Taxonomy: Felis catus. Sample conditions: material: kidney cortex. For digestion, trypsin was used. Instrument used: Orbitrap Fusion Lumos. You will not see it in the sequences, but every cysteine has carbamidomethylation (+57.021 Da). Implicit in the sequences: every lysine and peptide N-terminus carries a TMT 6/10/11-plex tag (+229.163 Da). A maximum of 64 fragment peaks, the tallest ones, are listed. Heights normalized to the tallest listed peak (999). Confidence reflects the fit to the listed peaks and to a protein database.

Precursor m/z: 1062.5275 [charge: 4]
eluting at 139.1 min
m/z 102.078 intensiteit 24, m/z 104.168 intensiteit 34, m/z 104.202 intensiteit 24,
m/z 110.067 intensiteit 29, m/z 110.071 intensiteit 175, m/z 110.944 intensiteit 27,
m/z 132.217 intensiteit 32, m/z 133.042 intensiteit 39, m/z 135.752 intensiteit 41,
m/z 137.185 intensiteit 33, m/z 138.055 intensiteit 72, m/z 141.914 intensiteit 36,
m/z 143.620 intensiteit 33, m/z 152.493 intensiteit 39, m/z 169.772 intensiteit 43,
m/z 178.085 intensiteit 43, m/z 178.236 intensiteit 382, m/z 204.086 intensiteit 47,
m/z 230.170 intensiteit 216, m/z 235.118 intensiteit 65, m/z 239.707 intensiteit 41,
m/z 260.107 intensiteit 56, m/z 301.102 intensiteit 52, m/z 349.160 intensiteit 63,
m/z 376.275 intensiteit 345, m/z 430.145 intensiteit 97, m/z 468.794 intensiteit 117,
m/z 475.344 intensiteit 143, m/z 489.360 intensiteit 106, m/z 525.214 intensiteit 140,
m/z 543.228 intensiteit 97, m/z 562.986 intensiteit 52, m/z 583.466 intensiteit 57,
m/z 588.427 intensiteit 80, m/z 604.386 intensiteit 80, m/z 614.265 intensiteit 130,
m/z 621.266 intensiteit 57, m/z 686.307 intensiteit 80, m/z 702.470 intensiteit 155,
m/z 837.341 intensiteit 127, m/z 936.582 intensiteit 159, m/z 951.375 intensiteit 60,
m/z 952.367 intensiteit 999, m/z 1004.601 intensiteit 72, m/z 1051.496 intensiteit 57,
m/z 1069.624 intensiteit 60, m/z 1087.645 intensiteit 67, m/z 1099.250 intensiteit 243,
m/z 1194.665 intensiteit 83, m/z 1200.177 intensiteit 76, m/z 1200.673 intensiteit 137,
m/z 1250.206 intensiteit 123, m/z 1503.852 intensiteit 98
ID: CCATDDPPACYAHVFDEFKPLVEEPHNLVK as its M+1 isotope
Confidence in the match: unlikely, 30%
Not ruled out: none of these, likely, 70%
Precursor neutral mass: 4246.081 Da (M+1 peak)
Peak assignments:
m/z 102.078 intensiteit 24 [unknown], m/z 104.168 intensiteit 34 [unknown], m/z 104.202 intensiteit 24 [unknown],
m/z 110.067 intensiteit 29 [unknown], m/z 110.071 intensiteit 175 [immonium H], m/z 110.944 intensiteit 27 [unknown],
m/z 132.217 intensiteit 32 [unknown], m/z 133.042 intensiteit 39 [immonium C(cam)], m/z 135.752 intensiteit 41 [unknown],
m/z 137.185 intensiteit 33 [unknown], m/z 138.055 intensiteit 72 [unknown], m/z 141.914 intensiteit 36 [unknown],
m/z 143.620 intensiteit 33 [unknown], m/z 152.493 intensiteit 39 [unknown], m/z 169.772 intensiteit 43 [unknown],
m/z 178.085 intensiteit 43 [unknown], m/z 178.236 intensiteit 382 [unknown], m/z 204.086 intensiteit 47 [unknown],
m/z 230.170 intensiteit 216 [intact tag], m/z 235.118 intensiteit 65 [internal-PH], m/z 239.707 intensiteit 41 [unknown],
m/z 260.107 intensiteit 56 [unknown], m/z 301.102 intensiteit 52 [unknown], m/z 349.160 intensiteit 63 [internal-PHN],
m/z 376.275 intensiteit 345 [y(1)], m/z 430.145 intensiteit 97 [unknown], m/z 468.794 intensiteit 117 [y(6)^2],
m/z 475.344 intensiteit 143 [y(2)], m/z 489.360 intensiteit 106 [unknown], m/z 525.214 intensiteit 140 [unknown],
m/z 543.228 intensiteit 97 [unknown], m/z 562.986 intensiteit 52 [unknown], m/z 583.466 intensiteit 57 [unknown],
m/z 588.427 intensiteit 80 [y(3)], m/z 604.386 intensiteit 80 [unknown], m/z 614.265 intensiteit 130 [unknown],
m/z 621.266 intensiteit 57 [b(3)], m/z 686.307 intensiteit 80 [unknown], m/z 702.470 intensiteit 155 [y(4)],
m/z 837.341 intensiteit 127 [b(5)], m/z 936.582 intensiteit 159 [y(6)], m/z 951.375 intensiteit 60 [unknown],
m/z 952.367 intensiteit 999 [b(6)], m/z 1004.601 intensiteit 72 [y(13)^2], m/z 1051.496 intensiteit 57 [unknown],
m/z 1069.624 intensiteit 60 [unknown], m/z 1087.645 intensiteit 67 [unknown], m/z 1099.250 intensiteit 243 [unknown],
m/z 1194.665 intensiteit 83 [y(8)], m/z 1200.177 intensiteit 76 [y(16)^2], m/z 1200.673 intensiteit 137 [y(16)^2+i],
m/z 1250.206 intensiteit 123 [unknown], m/z 1503.852 intensiteit 98 [unknown]